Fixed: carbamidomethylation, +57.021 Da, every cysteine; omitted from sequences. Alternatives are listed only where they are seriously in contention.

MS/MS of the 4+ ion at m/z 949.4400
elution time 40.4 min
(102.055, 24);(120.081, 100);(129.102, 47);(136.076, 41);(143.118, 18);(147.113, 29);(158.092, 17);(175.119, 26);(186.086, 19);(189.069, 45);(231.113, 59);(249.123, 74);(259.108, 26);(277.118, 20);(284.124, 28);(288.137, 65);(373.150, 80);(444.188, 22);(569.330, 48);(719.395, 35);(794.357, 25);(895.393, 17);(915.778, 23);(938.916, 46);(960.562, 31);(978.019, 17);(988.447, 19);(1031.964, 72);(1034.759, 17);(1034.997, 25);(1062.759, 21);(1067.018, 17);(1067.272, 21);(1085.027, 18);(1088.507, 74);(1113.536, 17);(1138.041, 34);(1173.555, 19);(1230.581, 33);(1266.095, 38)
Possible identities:
1. GMVLDENYN[Deamidated]NLANAVISVSGINHDVTSGDHGDYFR: unlikely
2. GMVLDEN[Deamidated]YNNLANAVISVSGINHDVTSGDHGDYFR: unlikely
3. GMVLDENYNN[Deamidated]LANAVISVSGINHDVTSGDHGDYFR: unlikely
4. GMVLDENYNNLANAVISVSGINHDVTSGDHGDYFR picked at isotope +1: unlikely
Source protein: Carboxypeptidase N catalytic chain (CPN1, P15169)
Protein's organism: Homo sapiens
Fragment ions, taking the likeliest candidate:
175.119 → y1
794.357 → y6
895.393 → y16++
938.916 → y17++
988.447 → y18++
1031.964 → y19++
1088.507 → y20++
1138.041 → y21++
1173.555 → y22++
1230.581 → y23++
1266.095 → y24++
189.069 → b2
288.137 → b3
158.092 → y1-NH3
186.086 → internal AN
102.055 → E immonium
120.081 → F immonium
136.076 → Y immonium

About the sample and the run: Species: Homo sapiens. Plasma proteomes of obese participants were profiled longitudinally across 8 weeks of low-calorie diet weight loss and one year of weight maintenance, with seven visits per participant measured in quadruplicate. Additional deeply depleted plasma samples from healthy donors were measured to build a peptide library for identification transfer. Sample details: material: blood plasma; clinical group: obesity; extract: undepleted plasma digest. Digestion protease: trypsin. Ion dissociation was performed by HCD.